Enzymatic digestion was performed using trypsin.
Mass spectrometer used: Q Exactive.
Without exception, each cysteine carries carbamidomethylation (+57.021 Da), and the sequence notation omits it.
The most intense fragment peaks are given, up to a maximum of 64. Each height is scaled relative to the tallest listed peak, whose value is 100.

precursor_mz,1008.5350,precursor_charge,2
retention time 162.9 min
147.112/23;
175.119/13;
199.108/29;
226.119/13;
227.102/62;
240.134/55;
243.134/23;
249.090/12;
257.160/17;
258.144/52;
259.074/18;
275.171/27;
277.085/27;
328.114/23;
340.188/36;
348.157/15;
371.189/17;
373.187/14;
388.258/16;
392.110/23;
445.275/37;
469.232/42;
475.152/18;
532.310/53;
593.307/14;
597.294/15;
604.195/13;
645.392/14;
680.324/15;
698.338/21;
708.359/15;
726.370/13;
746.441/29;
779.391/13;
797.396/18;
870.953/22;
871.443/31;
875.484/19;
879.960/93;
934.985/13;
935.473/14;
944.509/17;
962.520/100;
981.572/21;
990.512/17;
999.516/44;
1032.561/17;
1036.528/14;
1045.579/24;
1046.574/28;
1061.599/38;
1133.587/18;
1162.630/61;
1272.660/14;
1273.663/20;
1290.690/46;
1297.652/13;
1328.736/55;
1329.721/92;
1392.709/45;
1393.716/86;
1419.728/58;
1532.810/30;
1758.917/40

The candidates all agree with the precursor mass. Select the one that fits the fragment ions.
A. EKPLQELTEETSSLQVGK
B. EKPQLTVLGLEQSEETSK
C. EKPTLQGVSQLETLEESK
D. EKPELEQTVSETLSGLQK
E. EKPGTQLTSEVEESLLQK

D fits best.

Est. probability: 90%
Interpreted peaks:
* 962.52 = y9
* 879.96 = y16^2
* 227.10 = internal PE
* 1162.63 = y11
* 1419.73 = y13
* 240.13 = b2-H2O
* 532.31 = y5
* 258.14 = b2
* 1290.69 = y12
* 999.52 = precursor-H2O^2
* 469.23 = internal PELE
* 1758.92 = y16
* 1061.60 = y10
* 445.28 = y4
* 340.19 = internal PEL
* 871.44 = b16^2
* 1532.81 = y14
* 746.44 = y7
* 199.11 = internal PE-CO
* 275.17 = y2
* 147.11 = y1
* 243.13 = internal EL
* 870.95 = y16-H2O^2
* 698.34 = internal PELEQT
* 1273.66 = y12-NH3
* 875.48 = y8
* 257.16 = y2-H2O
* 944.51 = y9-H2O
* 388.26 = y3
* 708.36 = b6-H2O
* 935.47 = b17^2
* 645.39 = y6
* 1036.53 = b9-H2O
* 1272.66 = y12-H2O
* 726.37 = b6